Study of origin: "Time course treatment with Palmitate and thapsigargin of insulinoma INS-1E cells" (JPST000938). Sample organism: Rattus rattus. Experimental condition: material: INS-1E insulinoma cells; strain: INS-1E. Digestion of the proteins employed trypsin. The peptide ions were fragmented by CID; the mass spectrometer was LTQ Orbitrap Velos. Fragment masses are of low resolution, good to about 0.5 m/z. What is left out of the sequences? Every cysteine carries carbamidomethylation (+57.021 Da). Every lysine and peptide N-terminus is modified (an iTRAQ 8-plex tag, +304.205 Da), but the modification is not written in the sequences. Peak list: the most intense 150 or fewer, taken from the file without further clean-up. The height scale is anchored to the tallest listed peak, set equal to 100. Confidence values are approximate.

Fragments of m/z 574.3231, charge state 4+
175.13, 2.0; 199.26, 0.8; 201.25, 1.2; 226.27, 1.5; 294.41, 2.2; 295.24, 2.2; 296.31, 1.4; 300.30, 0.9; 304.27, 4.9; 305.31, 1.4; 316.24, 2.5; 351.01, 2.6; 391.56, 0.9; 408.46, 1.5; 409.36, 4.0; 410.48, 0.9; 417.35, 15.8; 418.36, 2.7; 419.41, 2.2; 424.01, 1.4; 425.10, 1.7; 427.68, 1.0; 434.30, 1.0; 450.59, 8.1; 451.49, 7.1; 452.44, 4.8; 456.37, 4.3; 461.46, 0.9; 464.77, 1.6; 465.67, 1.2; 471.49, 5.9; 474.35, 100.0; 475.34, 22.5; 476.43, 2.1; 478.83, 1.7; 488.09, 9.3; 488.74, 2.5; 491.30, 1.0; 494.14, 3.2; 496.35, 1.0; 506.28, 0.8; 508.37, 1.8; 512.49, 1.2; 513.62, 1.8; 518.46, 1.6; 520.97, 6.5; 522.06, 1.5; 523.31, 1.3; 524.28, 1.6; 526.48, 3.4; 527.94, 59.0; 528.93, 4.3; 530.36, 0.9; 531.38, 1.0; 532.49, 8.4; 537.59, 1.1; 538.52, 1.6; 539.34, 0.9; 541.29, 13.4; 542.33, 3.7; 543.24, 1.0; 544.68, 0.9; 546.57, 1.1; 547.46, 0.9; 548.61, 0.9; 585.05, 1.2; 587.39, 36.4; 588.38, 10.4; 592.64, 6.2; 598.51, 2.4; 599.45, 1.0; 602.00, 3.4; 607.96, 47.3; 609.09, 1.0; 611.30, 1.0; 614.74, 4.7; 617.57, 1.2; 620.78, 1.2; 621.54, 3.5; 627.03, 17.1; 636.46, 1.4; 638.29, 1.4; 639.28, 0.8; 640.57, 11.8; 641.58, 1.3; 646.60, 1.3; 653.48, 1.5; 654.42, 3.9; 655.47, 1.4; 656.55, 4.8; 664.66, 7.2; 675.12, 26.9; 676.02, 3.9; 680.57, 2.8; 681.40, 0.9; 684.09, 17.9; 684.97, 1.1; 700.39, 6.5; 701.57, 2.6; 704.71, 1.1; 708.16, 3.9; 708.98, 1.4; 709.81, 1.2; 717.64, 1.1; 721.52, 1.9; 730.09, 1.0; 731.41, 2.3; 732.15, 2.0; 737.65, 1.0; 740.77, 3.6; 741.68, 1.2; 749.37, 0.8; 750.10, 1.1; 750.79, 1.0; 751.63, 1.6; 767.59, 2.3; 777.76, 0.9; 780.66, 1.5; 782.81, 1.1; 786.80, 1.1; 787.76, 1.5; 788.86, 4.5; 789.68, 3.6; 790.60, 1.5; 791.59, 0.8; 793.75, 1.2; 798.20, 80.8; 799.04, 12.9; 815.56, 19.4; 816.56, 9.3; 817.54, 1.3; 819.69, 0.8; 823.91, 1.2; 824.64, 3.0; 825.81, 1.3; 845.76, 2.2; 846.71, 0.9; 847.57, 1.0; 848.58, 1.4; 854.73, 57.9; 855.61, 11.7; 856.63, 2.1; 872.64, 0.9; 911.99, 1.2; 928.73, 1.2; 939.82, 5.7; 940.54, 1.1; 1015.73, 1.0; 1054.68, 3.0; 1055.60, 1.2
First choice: AEEGHLIPQSLDLIGLER, very high, 99%
Modifications: only the fixed ones | Molecular formula: C94[13C]7H168N27[15N]O32 | Monoisotopic mass: 2293.2585 Da | Cleavages seen: 9 of 17 | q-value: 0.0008 | Precursor neutral mass: 2293.263 Da | Residues the ladder does not order: A1-I7, P8-Q9, E17-R18
Fragment assignments:
304.27: y2+
417.35: y3+
418.36: y3+ isotope
456.37: y4-H2O+
474.35: y4+
475.34: y4+ isotope
527.94: b7++
587.39: y5+
588.38: y5+ isotope
640.57: b9++
675.12: b10-H2O++
684.09: b10++
798.20: b12++
815.56: y7+
816.56: y7+ isotope
854.73: b13++
1054.68: b7+
1055.60: b7+ isotope